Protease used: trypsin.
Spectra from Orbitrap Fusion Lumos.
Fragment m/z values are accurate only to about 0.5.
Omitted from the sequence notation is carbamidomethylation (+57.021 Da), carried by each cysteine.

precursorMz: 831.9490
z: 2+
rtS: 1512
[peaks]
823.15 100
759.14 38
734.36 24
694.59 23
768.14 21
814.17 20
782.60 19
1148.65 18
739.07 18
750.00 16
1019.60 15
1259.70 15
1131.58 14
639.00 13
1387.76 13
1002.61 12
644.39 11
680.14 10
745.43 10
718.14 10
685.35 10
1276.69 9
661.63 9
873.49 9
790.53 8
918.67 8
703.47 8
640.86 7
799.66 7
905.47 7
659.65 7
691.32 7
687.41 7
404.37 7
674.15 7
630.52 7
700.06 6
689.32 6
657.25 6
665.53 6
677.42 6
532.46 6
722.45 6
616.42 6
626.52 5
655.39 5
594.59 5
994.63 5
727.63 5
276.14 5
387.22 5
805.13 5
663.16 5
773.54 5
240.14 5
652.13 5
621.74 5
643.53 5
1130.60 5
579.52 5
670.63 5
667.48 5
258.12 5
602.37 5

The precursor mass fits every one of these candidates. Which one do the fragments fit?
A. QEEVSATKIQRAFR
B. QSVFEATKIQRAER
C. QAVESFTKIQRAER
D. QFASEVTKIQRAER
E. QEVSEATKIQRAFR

Select A (QEEVSATKIQRAFR). Matched b and y ion counts: 13 for A, 4 for B, 5 for C, 7 for D and 10 for E.

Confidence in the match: 99%
Fragment assignments: 240.14 is b2-H2O; 258.12 is b2; 387.22 is b3; 616.42 is a6; 639.00 is y11(2+); 644.39 is b6; 677.42 is y5; 694.59 is y12-H2O(2+); 703.47 is y12(2+); 745.43 is b7; 759.14 is y13-H2O(2+); 768.14 is y13(2+); 773.54 is y6-NH3; 790.53 is y6; 823.15 is precursor-H2O(2+); 873.49 is b8; 918.67 is y7; 1002.61 is y8-NH3; 1019.60 is y8; 1259.70 is y11-NH3; 1276.69 is y11; 1387.76 is y12-H2O